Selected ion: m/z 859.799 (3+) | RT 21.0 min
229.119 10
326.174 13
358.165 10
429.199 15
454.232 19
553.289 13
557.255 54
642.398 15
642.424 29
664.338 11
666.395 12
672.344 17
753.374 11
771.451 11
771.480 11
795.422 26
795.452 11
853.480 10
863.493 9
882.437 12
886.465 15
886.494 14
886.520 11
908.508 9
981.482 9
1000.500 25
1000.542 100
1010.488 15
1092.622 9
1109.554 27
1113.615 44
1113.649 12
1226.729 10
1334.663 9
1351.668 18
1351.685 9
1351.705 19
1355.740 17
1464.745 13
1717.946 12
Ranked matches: {"LDEAQPVEQVIEIINDEPVTVVK": "99%"}
Calculated monoisotopic mass: 2576.3585 Da | Species: Strongyloides stercoralis | Order taken from the database: L1-D2, P6-V7, P18-K23
Matched peaks:
* 642.424 = y6
* 771.451 = y7 +E
* 886.494 = y8 +D
* 1000.542 = y9 +N
* 1113.615 = y10 +I
* 1355.740 = y12 +EI
* 229.119 = b2 +LD
* 358.165 = b3 +E
* 429.199 = b4 +A
* 557.255 = b5 +Q
* 753.374 = b7 +PV
* 882.437 = b8 +E
* 1010.488 = b9 +Q
* 1109.554 = b10 +V
* 1351.668 = b12 +IE
* 1464.745 = b13 +I
* 1334.663 = b12-NH3
* 326.174 = PVE internal
* 454.232 = QPVE internal

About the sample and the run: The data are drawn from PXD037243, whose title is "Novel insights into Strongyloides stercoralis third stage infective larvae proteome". The material is from Strongyloides stercoralis. The sample: material: infective third-stage larvae (iL3); time: 3 days agar plate culture; extract: RapiGest SF in TEAB lysate, tryptic digest. The peptides come from proteins digested with trypsin. Acquisition was done on TripleTOF 5600.